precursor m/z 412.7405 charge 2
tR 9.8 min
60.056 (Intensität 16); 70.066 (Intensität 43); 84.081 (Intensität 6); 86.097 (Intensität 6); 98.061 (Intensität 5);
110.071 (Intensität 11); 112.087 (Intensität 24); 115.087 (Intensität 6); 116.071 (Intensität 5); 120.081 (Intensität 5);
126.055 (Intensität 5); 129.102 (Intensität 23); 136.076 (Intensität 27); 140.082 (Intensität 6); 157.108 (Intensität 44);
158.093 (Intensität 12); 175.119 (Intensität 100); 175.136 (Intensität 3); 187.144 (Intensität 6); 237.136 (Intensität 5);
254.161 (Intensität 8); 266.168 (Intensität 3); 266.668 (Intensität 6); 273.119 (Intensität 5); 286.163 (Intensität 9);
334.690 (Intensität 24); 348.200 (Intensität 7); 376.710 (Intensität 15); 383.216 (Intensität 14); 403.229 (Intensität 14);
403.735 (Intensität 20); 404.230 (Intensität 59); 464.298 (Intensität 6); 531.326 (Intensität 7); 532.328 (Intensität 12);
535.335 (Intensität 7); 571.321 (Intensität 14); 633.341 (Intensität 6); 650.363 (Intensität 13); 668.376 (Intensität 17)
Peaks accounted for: 175.12 is y1 +R, 571.32 is y5, 286.16 is y5++, 668.38 is y6 +P, 334.69 is y6++, 254.16 is b2 +RP, 464.30 is b4 +PI, 535.34 is b5 +A, 650.36 is b6 +D, 157.11 is y1-H2O, 158.09 is y1-NH3, 273.12 is y2-NH3, 237.14 is b2-NH3, 633.34 is b6-NH3, 403.74 is p-H2O++, 404.23 is p-NH3++, 70.07 is imm. P, 86.10 is imm. L/I, 112.09 is imm. R-NH3
Top hit: RPPIADR (0.99)
Formula: C35H61N13O10
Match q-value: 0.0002
Protein's organism: Frankia alni

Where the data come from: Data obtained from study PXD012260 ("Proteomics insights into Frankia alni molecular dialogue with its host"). Sample source (organism): Frankia alni ACN14a. Sample details: strain: ACN14a. Proteins were digested with trypsin. Spectrometer: Q Exactive.